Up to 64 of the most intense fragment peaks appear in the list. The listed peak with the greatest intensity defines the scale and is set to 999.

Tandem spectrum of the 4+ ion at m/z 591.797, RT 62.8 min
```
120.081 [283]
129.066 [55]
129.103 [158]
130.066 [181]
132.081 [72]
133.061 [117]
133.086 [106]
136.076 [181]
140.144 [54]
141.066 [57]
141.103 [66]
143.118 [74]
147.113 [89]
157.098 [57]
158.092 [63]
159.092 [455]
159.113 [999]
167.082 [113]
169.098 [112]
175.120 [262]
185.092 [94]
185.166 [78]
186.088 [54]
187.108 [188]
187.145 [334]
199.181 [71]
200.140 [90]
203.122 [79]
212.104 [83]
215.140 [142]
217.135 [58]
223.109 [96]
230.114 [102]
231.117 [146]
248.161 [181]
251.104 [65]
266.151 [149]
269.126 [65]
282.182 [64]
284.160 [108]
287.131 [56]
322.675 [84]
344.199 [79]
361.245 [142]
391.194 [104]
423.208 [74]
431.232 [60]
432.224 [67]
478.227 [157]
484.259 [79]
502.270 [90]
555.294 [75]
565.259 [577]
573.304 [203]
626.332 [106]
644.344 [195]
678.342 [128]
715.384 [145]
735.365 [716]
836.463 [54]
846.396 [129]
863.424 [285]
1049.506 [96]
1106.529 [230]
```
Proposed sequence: SVPSVFAAAAAGTQGWQGLSSSER (prob. 0.90)
Modified residues: none
Calculated monoisotopic mass: 2363.1506 Da
Explained intensity: 62%
Bonds covered: 11 of 23
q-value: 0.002
Protein: Angiomotin-like protein 2 (AMOTL2, Q9Y2J4)
Protein positions: 667-690
Species: Homo sapiens
Observed mass: 2363.159 Da
Stretches of unproven order: S1-V2, S4-Q14, S22-E23
Assignments: 120.081 F immonium, 129.066 internal AG, 157.098 internal PS-28, 158.092 y1-17, 159.092 W immonium, 159.113 a2, 167.082 internal PS-18, 169.098 b2-18, 175.120 y1, 185.092 internal PS, 186.088 internal QG, 187.108 b2, 212.104 internal TQ-18, 230.114 internal TQ, 266.151 b3-18, 284.160 b3, 391.194 y3, 423.208 y8-18(2+), 431.232 internal PSVF, 478.227 y4, 502.270 internal PSVFA, 565.259 y5, 573.304 internal PSVFAA, 678.342 y6, 735.365 y7, 846.396 y8-17, 863.424 y8, 1049.506 y9, 1106.529 y10

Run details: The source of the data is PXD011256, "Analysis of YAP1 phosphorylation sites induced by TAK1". Sample species: Homo sapiens. The peptides result from digestion with trypsin. Spectra from LTQ Orbitrap Elite, fragmentation method HCD.